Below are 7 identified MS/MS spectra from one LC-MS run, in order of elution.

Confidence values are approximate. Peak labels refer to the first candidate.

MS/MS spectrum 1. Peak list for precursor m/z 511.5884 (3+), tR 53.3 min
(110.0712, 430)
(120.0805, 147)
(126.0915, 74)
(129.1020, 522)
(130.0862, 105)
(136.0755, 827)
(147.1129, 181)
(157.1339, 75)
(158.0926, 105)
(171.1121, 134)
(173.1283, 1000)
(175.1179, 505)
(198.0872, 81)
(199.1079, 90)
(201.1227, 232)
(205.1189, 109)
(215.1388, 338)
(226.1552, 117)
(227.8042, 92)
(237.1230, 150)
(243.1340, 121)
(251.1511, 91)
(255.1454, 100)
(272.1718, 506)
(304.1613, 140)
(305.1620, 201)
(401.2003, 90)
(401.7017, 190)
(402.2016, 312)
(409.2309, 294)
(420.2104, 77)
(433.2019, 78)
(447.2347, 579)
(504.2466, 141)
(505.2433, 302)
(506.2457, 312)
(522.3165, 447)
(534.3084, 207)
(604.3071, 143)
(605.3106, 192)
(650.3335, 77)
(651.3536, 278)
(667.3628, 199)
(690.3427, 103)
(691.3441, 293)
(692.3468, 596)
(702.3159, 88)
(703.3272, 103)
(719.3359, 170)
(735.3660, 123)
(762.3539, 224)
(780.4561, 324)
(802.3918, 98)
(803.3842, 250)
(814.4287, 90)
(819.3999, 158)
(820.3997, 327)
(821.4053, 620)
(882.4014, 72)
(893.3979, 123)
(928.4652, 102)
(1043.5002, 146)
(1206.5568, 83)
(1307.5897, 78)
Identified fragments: imm. H at 110.0712, imm. Y at 136.0755, y1-NH3 at 158.0926, y1 at 175.1179, y3++ at 205.1189, b2 at 226.1552, b4-NH3++ at 237.1230, y2-NH3 at 255.1454, y2 at 272.1718, y3 at 409.2309, y4 at 522.3165, y5 at 651.3536, a6 at 691.3441, b6-NH3 at 702.3159, b6 at 719.3359, y6 at 814.4287, b7 at 882.4014, y7 at 928.4652, y8 at 1043.5002, y9 at 1206.5568, y10 at 1307.5897
Rank 1: KPTYDNYELHPR (0.99)
PTMs: none | Theoretical neutral mass: 1531.7419 Da | Matched intensity: 34% | Precursor neutral mass: 1531.743 Da | Residues the ladder does not order: K1-P2

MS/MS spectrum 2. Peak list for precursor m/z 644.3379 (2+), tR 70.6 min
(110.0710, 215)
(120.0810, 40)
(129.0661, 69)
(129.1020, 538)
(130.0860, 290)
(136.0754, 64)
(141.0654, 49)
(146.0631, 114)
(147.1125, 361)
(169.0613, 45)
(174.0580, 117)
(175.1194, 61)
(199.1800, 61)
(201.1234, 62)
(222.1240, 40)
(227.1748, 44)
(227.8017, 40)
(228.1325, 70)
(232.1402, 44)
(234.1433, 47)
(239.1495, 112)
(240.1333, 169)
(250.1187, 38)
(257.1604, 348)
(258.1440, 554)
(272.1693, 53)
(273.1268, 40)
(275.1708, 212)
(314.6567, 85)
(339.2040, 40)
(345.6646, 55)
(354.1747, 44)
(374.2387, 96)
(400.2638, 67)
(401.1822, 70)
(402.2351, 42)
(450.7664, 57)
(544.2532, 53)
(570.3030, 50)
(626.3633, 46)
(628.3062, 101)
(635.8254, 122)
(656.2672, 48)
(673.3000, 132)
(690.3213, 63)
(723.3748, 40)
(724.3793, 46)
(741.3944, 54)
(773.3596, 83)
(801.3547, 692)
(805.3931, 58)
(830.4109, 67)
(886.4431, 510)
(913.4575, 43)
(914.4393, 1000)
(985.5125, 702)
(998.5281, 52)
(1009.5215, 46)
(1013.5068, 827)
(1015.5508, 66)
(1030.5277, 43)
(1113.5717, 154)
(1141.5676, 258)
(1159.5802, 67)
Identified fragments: y1-H2O at 129.1020, y1-NH3 at 130.0860, a1 at 146.0631, y1 at 147.1125, b1 at 174.0580, int(VQ) at 228.1325, y2-H2O at 257.1604, y2-NH3 at 258.1440, b2 at 273.1268, y2 at 275.1708, y3 at 374.2387, b6++ at 401.1822, y7++ at 450.7664, b4 at 544.2532, prec-NH3++ at 635.8254, b5-NH3 at 656.2672, b5 at 673.3000, a6 at 773.3596, b6 at 801.3547, a7 at 886.4431, b7 at 914.4393, a8 at 985.5125, y8-NH3 at 998.5281, b8 at 1013.5068, y8 at 1015.5508, a9 at 1113.5717, b9 at 1141.5676
Rank 1: (ac)-MVDREQLVQK (0.99)
PTMs: acetylation on the N-terminus | Theoretical neutral mass: 1286.6653 Da | Matched intensity: 77% | Precursor neutral mass: 1286.661 Da | Residues the ladder does not order: none

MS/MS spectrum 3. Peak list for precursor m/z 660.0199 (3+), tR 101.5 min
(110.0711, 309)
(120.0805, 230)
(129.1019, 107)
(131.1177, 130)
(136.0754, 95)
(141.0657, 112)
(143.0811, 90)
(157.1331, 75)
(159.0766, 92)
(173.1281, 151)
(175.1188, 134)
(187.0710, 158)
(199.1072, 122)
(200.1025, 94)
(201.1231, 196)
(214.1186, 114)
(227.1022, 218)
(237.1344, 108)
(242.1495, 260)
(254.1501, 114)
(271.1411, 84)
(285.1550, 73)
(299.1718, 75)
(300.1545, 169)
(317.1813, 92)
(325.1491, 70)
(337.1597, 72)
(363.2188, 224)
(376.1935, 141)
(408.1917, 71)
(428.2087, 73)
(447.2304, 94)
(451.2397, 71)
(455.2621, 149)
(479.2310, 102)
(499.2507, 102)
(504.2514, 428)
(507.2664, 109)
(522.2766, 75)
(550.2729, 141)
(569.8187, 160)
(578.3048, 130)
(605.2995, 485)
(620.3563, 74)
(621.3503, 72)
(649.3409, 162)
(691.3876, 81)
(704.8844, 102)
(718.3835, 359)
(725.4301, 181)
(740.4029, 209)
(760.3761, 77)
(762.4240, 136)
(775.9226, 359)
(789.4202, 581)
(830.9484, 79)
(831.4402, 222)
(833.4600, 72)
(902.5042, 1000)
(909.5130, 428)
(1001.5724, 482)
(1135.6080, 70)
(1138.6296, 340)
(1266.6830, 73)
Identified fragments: imm. H at 110.0711, int(AA) at 143.0811, a2 at 159.0766, y1 at 175.1188, b2 at 187.0710, int(QA) at 200.1025, int(AAA) at 214.1186, int(HV) at 237.1344, int(LQ) at 242.1495, int(QAA) at 271.1411, int(AAAA) at 285.1550, b3 at 300.1545, int(AQH) at 337.1597, y4 at 376.1935, b4 at 428.2087, y5 at 447.2304, b5 at 499.2507, y6 at 504.2514, y12++ at 569.8187, y7 at 605.2995, y15++ at 704.8844, y8 at 718.3835, y16++ at 740.4029, y17++ at 775.9226, y9 at 789.4202, y18-H2O++ at 830.9484, y18-NH3++ at 831.4402, y10 at 902.5042, y11 at 1001.5724, y12 at 1138.6296, y13 at 1266.6830
Rank 1: ADLQAAAAQHVLALTGAGSGR (0.99)
PTMs: none | Theoretical neutral mass: 1977.0392 Da | Matched intensity: 63% | Precursor neutral mass: 1977.038 Da | Residues the ladder does not order: A1-D2, G18-G20

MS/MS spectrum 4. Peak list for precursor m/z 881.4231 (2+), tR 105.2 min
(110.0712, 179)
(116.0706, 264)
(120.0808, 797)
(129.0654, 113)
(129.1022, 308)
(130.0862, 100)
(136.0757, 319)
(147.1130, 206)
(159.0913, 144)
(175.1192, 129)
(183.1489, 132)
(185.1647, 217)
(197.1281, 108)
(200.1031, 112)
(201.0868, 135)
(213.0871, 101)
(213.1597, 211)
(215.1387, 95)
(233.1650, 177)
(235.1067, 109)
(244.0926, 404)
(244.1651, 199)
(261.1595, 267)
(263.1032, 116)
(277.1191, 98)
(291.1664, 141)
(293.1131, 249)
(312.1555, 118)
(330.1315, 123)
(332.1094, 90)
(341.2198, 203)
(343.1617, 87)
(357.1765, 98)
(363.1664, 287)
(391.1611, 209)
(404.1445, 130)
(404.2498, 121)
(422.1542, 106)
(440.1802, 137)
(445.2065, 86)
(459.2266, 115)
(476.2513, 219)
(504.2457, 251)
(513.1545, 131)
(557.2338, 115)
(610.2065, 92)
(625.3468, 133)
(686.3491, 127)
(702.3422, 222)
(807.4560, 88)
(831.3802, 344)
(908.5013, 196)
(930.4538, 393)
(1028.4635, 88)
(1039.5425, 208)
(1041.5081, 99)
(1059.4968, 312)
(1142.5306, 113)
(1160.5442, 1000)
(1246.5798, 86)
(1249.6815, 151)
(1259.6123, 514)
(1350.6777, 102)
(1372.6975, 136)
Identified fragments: imm. F at 120.0808, y1-H2O at 129.1022, y1-NH3 at 130.0862, imm. Y at 136.0757, y1 at 147.1130, y2 at 244.1651, y3 at 341.2198, b5 at 513.1545, b6 at 610.2065, y10++ at 625.3468, y6 at 807.4560, y7 at 908.5013, y8 at 1039.5425, y10 at 1249.6815
Rank 1: (pyro)-QNGDDPLMTYRFPPK (0.90)
PTMs: cyclisation to pyroglutamate on the N-terminus | Theoretical neutral mass: 1760.8192 Da | Matched intensity: 25% | Precursor neutral mass: 1760.832 Da | Residues the ladder does not order: Q1-D5, Y10-F12

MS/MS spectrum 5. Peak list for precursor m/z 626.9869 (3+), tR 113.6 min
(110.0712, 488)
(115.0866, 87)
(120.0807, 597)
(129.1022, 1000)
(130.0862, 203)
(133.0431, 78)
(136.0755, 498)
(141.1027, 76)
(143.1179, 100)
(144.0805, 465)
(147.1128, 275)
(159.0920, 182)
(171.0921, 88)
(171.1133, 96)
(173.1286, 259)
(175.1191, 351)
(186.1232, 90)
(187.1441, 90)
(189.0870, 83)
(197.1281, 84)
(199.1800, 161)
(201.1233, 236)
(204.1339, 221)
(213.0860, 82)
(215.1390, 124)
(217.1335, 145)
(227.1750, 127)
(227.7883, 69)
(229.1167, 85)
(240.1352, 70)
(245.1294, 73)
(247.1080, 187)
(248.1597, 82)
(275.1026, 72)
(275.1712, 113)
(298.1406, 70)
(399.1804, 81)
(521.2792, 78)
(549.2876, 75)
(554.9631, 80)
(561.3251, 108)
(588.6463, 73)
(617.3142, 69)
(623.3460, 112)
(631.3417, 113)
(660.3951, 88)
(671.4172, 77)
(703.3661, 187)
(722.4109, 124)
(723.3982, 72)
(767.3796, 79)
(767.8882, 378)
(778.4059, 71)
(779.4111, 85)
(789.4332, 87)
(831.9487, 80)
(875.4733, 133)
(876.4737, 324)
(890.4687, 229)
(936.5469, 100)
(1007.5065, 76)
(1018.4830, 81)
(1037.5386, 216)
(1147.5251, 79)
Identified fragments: imm. F at 120.0807, y1-H2O at 129.1022, y1-NH3 at 130.0862, y1 at 147.1128, y2-H2O at 186.1232, a2 at 189.0870, y2 at 204.1339, y3 at 275.1712, y14+++ at 554.9631, y15+++ at 588.6463, b10++ at 617.3142, y12++ at 703.3661, y13++ at 767.8882, y14++ at 831.9487
Rank 1: DTKEEVLRDFEELAGK (0.90)
PTMs: none | Theoretical neutral mass: 1877.9371 Da | Matched intensity: 33% | Precursor neutral mass: 1877.939 Da | Residues the ladder does not order: E5-F10, E11-L13

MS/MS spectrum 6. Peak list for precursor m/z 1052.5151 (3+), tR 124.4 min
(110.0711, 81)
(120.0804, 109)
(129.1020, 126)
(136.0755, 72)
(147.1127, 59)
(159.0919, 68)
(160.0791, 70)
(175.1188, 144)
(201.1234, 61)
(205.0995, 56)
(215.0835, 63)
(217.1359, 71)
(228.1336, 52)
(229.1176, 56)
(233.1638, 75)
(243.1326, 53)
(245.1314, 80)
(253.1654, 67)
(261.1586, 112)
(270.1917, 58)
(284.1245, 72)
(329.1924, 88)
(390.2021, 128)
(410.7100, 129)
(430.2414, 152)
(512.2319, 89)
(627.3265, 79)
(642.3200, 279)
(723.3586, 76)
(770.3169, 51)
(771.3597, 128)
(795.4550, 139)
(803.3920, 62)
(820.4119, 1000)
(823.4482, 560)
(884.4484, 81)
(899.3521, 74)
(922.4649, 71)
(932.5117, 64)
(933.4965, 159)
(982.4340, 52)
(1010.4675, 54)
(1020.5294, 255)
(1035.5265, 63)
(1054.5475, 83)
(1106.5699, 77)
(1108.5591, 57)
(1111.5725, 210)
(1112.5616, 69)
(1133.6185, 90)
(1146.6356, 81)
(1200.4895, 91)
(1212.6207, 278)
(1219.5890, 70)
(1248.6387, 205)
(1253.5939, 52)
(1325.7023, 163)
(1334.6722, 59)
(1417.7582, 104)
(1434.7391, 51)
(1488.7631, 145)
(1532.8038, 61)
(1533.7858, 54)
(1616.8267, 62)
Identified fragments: imm. F at 120.0804, y1 at 175.1188, int(LS) at 201.1234, int(LD) at 229.1176, int(EL) at 243.1326, b2-NH3 at 253.1654, b2 at 270.1917, int(PGE) at 284.1245, y7++ at 410.7100, int(PGELD) at 512.2319, b5 at 627.3265, y6 at 723.3586, a7 at 795.4550, y7-NH3 at 803.3920, y7 at 820.4119, b7 at 823.4482, y8 at 933.4965, y9 at 1020.5294, b10 at 1106.5699, y10 at 1133.6185, y11 at 1248.6387, b12 at 1334.6722, y13 at 1434.7391
Rank 1: IRPEMPVPGELDEEESVDLSIPGAC(cam)FLR (0.90)
PTMs: carbamidomethylation on C25 | Theoretical neutral mass: 3154.5315 Da | Matched intensity: 49% | Precursor neutral mass: 3154.523 Da | Residues the ladder does not order: I1-R2, P3-M5, P6-V7, P8-E10, L11-D12, S16-V17, G23-L27
Apparently also in the isolation window: FLEVQYLTGGLIEPDTPGR (2+), giving b2 at 261.1586, y3 at 329.1924, b3 at 390.2021, y4 at 430.2414, y6 at 642.3200, y7 at 771.3597, y8 at 884.4484, y10 at 1054.5475, b10 at 1108.5591, y11 at 1111.5725, y12 at 1212.6207, y13 at 1325.7023, y14 at 1488.7631, y15 at 1616.8267

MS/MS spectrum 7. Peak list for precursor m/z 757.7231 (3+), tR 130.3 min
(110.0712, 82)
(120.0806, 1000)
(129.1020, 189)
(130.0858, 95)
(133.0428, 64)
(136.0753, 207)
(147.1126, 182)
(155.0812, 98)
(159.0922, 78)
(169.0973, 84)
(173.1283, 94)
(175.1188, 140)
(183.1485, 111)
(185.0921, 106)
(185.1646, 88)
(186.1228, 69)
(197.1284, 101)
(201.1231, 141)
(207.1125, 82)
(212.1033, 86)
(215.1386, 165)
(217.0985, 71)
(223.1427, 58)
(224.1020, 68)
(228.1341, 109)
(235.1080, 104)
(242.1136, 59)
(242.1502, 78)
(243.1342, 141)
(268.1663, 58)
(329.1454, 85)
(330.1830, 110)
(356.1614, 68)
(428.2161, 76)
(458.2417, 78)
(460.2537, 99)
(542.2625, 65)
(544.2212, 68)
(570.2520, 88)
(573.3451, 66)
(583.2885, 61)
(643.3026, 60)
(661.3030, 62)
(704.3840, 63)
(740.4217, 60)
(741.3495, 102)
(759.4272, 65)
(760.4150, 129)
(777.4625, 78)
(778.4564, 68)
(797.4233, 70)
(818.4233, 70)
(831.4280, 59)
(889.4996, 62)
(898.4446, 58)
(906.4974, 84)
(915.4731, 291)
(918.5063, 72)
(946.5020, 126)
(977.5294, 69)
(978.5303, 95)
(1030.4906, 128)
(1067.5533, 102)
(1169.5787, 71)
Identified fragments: y1-H2O at 129.1020, y1-NH3 at 130.0858, y1 at 147.1126, a2 at 215.1386, b2 at 243.1342, int(LGP) at 268.1663, b3-H2O at 356.1614, y8++ at 458.2417, y4 at 460.2537, b5-H2O at 544.2212, y5 at 573.3451, b6-H2O at 643.3026, b6 at 661.3030, y6 at 704.3840, y15-NH3++ at 797.4233, y7 at 818.4233, y8-NH3 at 898.4446, y8 at 915.4731, y9 at 1030.4906
Rank 1: ELMMGVLGPLSIDPNMLNAQK (0.90)
PTMs: none | Theoretical neutral mass: 2270.1473 Da | Matched intensity: 29% | Precursor neutral mass: 2270.147 Da | Residues the ladder does not order: E1-L2, M3-V6, L7-I12, N18-Q20

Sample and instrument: The sample under study is from Mus musculus. FASP digestion (TCEP reduction, iodoacetamide alkylation, trypsin/LysC), C18 StageTip desalting; nanoLC on 50 cm C18 column, 150 min gradient, Orbitrap Exploris 480, data-dependent HCD acquisition, label-free quantification. The proteins were cleaved with trypsin. Fragmentation: HCD; instrument: Orbitrap Exploris 480.